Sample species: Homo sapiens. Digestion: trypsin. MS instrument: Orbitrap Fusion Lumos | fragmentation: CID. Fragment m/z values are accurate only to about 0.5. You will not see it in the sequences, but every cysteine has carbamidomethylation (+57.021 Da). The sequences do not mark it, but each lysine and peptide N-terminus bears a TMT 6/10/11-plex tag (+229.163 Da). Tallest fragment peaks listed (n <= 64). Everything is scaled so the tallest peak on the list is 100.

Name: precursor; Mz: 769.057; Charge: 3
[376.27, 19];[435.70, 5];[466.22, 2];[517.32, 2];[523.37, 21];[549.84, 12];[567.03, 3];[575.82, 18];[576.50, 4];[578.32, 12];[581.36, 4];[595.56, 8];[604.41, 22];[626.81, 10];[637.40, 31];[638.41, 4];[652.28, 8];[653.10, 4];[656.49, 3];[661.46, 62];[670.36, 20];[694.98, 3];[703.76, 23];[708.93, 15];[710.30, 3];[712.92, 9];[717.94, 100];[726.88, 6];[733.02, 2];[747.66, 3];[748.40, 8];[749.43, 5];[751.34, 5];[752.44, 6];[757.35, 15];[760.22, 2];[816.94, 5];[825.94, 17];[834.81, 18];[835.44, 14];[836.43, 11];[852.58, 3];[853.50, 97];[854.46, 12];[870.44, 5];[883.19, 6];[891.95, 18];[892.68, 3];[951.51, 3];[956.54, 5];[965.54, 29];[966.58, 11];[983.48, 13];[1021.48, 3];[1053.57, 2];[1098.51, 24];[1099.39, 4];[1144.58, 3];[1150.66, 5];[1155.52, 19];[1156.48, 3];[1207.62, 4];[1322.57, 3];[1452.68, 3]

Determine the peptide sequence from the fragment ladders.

The neutral mass of the precursor (m/z 769.057, 3+) is 2304.149 Da.

From a start of water plus a proton (19.018), the y ions read from the C-terminal end:
y1 376.27: +357.25 = K(+229.16)
y2 523.37: +147.10 = F
y3 637.40: +114.03 = N
y5 853.50: +216.10 = a gap (could be D + T, or E + S, in either order)
y6 966.58: +113.08 = L/I
y7 1053.57: +86.99 = S
y8 1150.66: +97.09 = P
y9 1207.62: +56.96 = G
Last y -> MH+ (whole peptide): 1097.54 = an open gap

Reading from the N-terminal end, the b series starts at a proton (1.007):
b2 466.22: +465.21 = a gap (could be H + V, after taking off the terminal +229.16, in either order)
b3 581.36: +115.14 = D
b4 710.30: +128.94 = E
b5 870.44: +160.14 = C(+57.02)
b6 983.48: +113.04 = L/I
b7 1098.51: +115.03 = D
b8 1155.52: +57.01 = G
b(n) 1452.68: +297.16 = a gap (could be C(+57.02) + H, in either order)

Result: [465.21 Da]DECLDGPSL[216.10 Da]NFK, incomplete where a mass is shown. L = Leu or Ile.

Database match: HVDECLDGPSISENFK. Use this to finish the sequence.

Gap 465.21 -> (+229.16)-HV (465.290)
Gap 216.10 -> SE (216.075)
Peptide mass: 2304.146 Da (calculated).

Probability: 99%
Peaks accounted for:
376.27 → y1
435.70 → b5(2+)
466.22 → b2
523.37 → y2
549.84 → b7(2+)
575.82 → y8(2+)
578.32 → b8(2+)
581.36 → b3
604.41 → y9(2+)
626.81 → b9(2+)
637.40 → y3
638.41 → y3+i
661.46 → b10-H2O(2+)
670.36 → b10(2+)
710.30 → b4
717.94 → b11-H2O(2+) or y11(2+)
726.88 → b11(2+)
748.40 → y4-H2O
825.94 → b13-H2O(2+)
834.81 → b13(2+)
853.50 → y5
854.46 → y5+i
870.44 → b5
891.95 → b14(2+)
956.54 → b15-H2O(2+)
965.54 → b15(2+) or b6-H2O
966.58 → y6
983.48 → b6
1053.57 → y7
1098.51 → b7
1099.39 → b7+i
1150.66 → y8
1155.52 → b8
1156.48 → b8+i
1207.62 → y9
1452.68 → b11